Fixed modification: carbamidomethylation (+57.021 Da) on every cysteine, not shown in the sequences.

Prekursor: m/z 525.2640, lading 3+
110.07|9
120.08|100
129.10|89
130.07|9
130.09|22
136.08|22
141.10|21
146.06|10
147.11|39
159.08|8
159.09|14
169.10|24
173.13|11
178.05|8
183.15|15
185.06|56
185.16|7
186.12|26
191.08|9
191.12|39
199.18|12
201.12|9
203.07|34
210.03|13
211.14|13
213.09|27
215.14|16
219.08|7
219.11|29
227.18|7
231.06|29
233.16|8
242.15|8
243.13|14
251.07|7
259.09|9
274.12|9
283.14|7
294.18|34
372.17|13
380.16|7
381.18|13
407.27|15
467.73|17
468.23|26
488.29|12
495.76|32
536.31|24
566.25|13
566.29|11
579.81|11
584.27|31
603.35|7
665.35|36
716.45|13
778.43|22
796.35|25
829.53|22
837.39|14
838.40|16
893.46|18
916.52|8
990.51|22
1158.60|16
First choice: DDGKPAPDLEELFK, secure, 99%
Molecular formula: C70H108N16O25; Calculated mass: 1572.7672 Da; Precursor error: +1.9 ppm; Backbone bonds with an ion: 10 of 13; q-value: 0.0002; Neutral mass: 1572.770 Da
Ions assigned: y1 = 147.11 | y2 = 294.18 | y3 = 407.27 | y4 = 536.31 | y5 = 665.35 | y6 = 778.43 | y7 = 893.46 | y8 = 990.51 | y8++ = 495.76 | y10 = 1158.60 | y10++ = 579.81 | b2 = 231.06 | b6 = 584.27 | b8 = 796.35 | y1-H2O = 129.10 | y1-NH3 = 130.09 | b6-H2O = 566.25 | a2 = 203.07 | int PA-CO = 141.10 | int PA = 169.10 | int GK = 186.12 | int PD = 213.09 | int LE-CO = 215.14 | int LE = 243.13 | int EE = 259.09 | int LEE = 372.17 | int PAPD = 381.18 | Imm-F = 120.08

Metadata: Derived from Porites lobata. Sample details: material: coral fragment; extract: host S9 post-mitochondrial protein fraction, tryptic digest. The peptides result from digestion with trypsin. The fragmentation method was HCD, and the measurements were made on Q Exactive.